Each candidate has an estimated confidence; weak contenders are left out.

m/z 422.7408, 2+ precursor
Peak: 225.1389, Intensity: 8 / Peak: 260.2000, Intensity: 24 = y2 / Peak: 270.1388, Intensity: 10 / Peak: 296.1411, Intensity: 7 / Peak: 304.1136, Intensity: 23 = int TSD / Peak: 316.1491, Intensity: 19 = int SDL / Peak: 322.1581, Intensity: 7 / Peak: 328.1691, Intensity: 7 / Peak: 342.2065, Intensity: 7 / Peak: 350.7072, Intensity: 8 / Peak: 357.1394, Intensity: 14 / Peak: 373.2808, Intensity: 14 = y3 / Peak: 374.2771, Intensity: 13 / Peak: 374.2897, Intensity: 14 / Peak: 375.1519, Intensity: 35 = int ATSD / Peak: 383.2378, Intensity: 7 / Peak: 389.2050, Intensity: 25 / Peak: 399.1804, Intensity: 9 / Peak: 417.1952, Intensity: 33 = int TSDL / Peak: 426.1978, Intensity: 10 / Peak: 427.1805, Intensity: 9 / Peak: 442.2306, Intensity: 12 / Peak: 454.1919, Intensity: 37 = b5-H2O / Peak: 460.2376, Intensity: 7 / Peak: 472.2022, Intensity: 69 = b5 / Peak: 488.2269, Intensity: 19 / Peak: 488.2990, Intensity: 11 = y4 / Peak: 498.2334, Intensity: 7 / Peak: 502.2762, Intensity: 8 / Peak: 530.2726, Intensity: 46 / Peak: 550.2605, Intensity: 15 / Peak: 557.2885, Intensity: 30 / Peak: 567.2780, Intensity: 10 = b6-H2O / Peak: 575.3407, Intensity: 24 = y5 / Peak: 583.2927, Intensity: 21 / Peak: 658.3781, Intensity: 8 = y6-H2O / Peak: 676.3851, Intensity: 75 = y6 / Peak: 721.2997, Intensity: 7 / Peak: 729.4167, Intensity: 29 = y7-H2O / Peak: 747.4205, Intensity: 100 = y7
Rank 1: PATSDLLK, probability 99%
Molecular formula: C37H65N9O13; Theoretical neutral mass: 843.4702 Da; Explained intensity: 61%; Backbone bonds with an ion: 6 of 7; Source protein: Probable coniferyl aldehyde dehydrogenase (calB, Q9A777)

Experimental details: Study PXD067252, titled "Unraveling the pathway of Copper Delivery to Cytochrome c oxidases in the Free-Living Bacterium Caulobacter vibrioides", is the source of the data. Sample from Caulobacter vibrioides NA1000. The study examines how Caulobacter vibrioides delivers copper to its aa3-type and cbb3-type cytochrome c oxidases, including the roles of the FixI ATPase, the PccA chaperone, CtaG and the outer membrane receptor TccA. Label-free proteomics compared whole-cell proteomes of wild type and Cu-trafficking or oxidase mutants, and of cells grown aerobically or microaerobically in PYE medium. Experimental condition: strain: NA1000; material: whole cells. Digestion was done with trypsin. MS/MS acquired on timsTOF Pro.